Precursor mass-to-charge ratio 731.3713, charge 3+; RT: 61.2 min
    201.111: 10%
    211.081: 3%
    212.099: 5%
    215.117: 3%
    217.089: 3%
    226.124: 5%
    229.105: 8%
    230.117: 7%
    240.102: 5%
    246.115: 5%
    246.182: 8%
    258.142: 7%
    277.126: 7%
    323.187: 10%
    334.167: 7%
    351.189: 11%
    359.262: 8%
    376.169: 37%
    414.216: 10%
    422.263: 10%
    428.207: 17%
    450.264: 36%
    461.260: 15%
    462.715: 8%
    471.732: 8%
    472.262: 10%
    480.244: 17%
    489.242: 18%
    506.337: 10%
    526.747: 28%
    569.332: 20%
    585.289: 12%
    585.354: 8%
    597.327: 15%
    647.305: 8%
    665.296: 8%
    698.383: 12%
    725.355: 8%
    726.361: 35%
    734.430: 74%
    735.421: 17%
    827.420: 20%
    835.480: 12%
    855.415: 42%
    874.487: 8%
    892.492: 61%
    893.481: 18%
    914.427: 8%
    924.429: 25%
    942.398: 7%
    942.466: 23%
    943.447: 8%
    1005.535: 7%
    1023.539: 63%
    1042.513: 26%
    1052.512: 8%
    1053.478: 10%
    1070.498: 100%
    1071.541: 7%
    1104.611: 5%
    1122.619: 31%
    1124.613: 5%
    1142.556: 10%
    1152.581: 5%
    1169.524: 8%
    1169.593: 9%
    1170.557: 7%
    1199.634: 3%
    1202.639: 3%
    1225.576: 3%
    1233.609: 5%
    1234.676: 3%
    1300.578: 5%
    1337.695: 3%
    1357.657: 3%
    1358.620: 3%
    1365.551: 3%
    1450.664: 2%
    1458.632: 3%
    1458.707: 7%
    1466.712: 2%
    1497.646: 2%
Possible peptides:
  RGHVFEESQVMGTPMFIVK (very strong, 99%)
Modifications: none; Molecular formula: C98H154N26O27S2; Theoretical neutral mass: 2191.0918 Da; Precursor error: +0.1 ppm; Matched intensity: 70%; Cleavages seen: 14 of 18; Precursor neutral mass: 2191.092 Da; Residues the ladder does not order: R1-H3, P14-M15, V18-K19
What each peak is:
y2: 246.18
y3: 359.26
y4: 506.34
y6: 734.43
y7: 835.48
y8: 892.49
y9: 1023.54
y10: 1122.62
y12: 1337.70
y13: 1466.71
b3: 351.19
b4: 450.26
b5: 597.33
b6: 726.36
b7: 855.42
b7^2+: 428.21
b8^2+: 471.73
b9: 1070.50
b10: 1169.59
b10^2+: 585.29
b12: 1357.66
b13: 1458.71
y8-H2O: 874.49
y9-H2O: 1005.54
y10-H2O: 1104.61
b3-NH3: 334.17
b8-H2O: 924.43
b8-H2O^2+: 462.72
b9-NH3: 1053.48
b9-H2O^2+: 526.75
a3: 323.19
a4: 422.26
a5: 569.33
a7: 827.42
a9: 1042.51
prec-H2O^3+: 725.36
internal PMF: 376.17

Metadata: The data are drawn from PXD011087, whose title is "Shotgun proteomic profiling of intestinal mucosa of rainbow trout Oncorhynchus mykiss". Sample source (organism): Oncorhynchus mykiss. Sample details: material: posterior intestinal mucosa; treatment: Yersinia ruckeri biotype 2 (A7959-11) bath exposure; time: 3 days post exposure; extract: FASP tryptic digest. The sample was digested using trypsin. Source instrument: TripleTOF 5600.